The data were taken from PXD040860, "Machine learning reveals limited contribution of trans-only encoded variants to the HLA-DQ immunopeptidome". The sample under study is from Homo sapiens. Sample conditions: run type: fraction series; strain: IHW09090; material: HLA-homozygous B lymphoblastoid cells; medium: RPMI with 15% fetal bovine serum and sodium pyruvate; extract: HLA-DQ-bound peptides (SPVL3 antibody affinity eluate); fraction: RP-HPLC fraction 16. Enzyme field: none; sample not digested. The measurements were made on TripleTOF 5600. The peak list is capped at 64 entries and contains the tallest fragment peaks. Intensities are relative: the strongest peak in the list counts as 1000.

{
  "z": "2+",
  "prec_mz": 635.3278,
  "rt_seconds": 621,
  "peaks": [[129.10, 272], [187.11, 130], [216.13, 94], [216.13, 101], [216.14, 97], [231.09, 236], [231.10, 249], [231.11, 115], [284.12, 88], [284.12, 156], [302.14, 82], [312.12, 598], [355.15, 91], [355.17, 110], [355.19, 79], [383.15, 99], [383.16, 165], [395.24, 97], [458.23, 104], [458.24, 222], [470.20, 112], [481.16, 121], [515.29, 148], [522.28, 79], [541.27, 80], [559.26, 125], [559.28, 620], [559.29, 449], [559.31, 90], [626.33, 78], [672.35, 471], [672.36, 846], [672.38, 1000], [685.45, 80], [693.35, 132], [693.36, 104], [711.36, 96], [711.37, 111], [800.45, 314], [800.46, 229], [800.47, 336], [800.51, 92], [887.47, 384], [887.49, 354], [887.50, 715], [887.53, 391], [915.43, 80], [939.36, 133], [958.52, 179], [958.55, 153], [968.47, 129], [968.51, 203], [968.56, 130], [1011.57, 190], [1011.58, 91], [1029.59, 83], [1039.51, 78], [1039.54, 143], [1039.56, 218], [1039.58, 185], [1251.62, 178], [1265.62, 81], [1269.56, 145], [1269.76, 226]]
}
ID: [Gln->pyro-Glu]-QEAASKLTRAPD - 99%
Modifications: cyclisation to pyroglutamate on the N-terminus; Chemical formula: C53H88N16O20; Precursor error: +3.9 ppm; Matched intensity: 38%; Bonds covered: 9 of 11; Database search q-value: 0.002; Source protein: Tumor necrosis factor receptor superfamily member 8 (TNFRSF8, P28908); Residues: 202-213; Taxon: Homo sapiens; Precursor neutral mass: 1268.641 Da; Order taken from the database: Q1-E2, P11-D12
Identified fragments: 231.10: y2, 284.12: a3, 302.14: y3, 312.12: b3, 383.16: b4, 458.24: y4, 470.20: b5, 515.29: y10 2+, 541.27: y5-H2O, 559.28: y5, 626.33: precursor-H2O 2+, 672.36: y6, 693.35: b7-H2O, 711.37: b7, 800.46: y7, 887.49: y8, 958.52: y9, 968.51: b9, 1011.57: y10-H2O, 1029.59: y10, 1039.56: b10